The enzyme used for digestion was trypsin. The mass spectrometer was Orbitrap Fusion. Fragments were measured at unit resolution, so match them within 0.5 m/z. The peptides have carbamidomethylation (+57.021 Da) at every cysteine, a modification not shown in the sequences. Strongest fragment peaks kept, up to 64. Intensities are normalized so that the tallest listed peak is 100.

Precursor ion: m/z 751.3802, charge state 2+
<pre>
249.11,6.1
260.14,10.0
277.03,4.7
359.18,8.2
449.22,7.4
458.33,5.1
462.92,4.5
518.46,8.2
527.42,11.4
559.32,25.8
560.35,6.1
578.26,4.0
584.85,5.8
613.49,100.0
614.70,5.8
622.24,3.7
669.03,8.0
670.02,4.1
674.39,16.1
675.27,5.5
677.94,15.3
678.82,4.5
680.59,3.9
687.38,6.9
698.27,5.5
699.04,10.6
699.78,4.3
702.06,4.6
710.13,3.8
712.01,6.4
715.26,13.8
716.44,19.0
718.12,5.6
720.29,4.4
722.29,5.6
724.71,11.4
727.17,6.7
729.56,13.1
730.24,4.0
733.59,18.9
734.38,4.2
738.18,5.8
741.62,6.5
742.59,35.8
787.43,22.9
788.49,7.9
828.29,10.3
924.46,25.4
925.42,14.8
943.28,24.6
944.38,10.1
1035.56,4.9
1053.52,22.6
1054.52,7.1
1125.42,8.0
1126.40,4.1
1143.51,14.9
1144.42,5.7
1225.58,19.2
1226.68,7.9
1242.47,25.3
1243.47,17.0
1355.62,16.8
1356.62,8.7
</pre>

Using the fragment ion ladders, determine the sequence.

The precursor ion at m/z 751.3802 carries charge 2+, so its neutral mass is 1500.746 Da.

Reading from the C-terminal end, the y series starts at water plus a proton (19.018):
y2 260.14: +241.12 = tentatively K/Q + L/I, order unknown
y3 359.18: +99.04 = V
y4 458.33: +99.15 = V
y5 559.32: +100.99 = T
y6 674.39: +115.07 = D
y7 787.43: +113.04 = L/I
y8 924.46: +137.03 = H
y9 1053.52: +129.06 = E
y11 1225.58: +172.06 = tentatively A + T, or D + G, order unknown
Last y -> MH+ (whole peptide): 276.17 = tentatively E + F, or E + M(+15.99), or L/I + Y, order unknown

Beginning at a proton (1.007), read the b ions from the N-terminus:
b2 277.03: +276.02 = tentatively E + F, or E + M(+15.99), or L/I + Y, order unknown
b4 449.22: +172.19 = tentatively A + T, or D + G, order unknown
b5 578.26: +129.04 = E
b6 715.26: +137.00 = H
b7 828.29: +113.03 = L/I
b8 943.28: +114.99 = D
b10 1143.51: +200.23 = tentatively A + E, or L/I + S, or T + V, order unknown
b11 1242.47: +98.96 = V
b12 1355.62: +113.15 = L/I
Delta mass, final b ion to full peptide (MH+ minus water): 128.12 = K/Q

Partial sequence: <gap 276.02><gap 172.19>EHLDTVVL(K/Q). I and L are not distinguished.

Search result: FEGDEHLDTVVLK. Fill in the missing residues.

276.02 = FE (calculated 276.111)
172.19 = GD (calculated 172.048)
Calculated mass 1500.746 Da; observed 1500.746 Da.

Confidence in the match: 99%
Fragment assignments:
| m/z | ion |
|---|---|
| 249.11 | a2 |
| 260.14 | y2 |
| 277.03 | b2 |
| 359.18 | y3 |
| 449.22 | b4 |
| 458.33 | y4 |
| 462.92 | y8++ |
| 518.46 | y9-H2O++ |
| 527.42 | y9++ |
| 559.32 | y5 |
| 560.35 | y5 isotope |
| 578.26 | b5 |
| 584.85 | y10++ |
| 613.49 | y11++ |
| 674.39 | y6 |
| 675.27 | y6 isotope |
| 677.94 | y12++ |
| 715.26 | b6 |
| 742.59 | precursor-H2O++ |
| 787.43 | y7 |
| 788.49 | y7 isotope |
| 828.29 | b7 |
| 924.46 | y8 |
| 925.42 | y8 isotope |
| 943.28 | b8 |
| 944.38 | b8 isotope |
| 1035.56 | y9-H2O |
| 1053.52 | y9 |
| 1054.52 | y9 isotope |
| 1125.42 | b10-H2O |
| 1126.40 | b10-H2O isotope |
| 1143.51 | b10 |
| 1144.42 | b10 isotope |
| 1225.58 | y11 |
| 1226.68 | y11 isotope |
| 1242.47 | b11 |
| 1243.47 | b11 isotope |
| 1355.62 | b12 |
| 1356.62 | b12 isotope |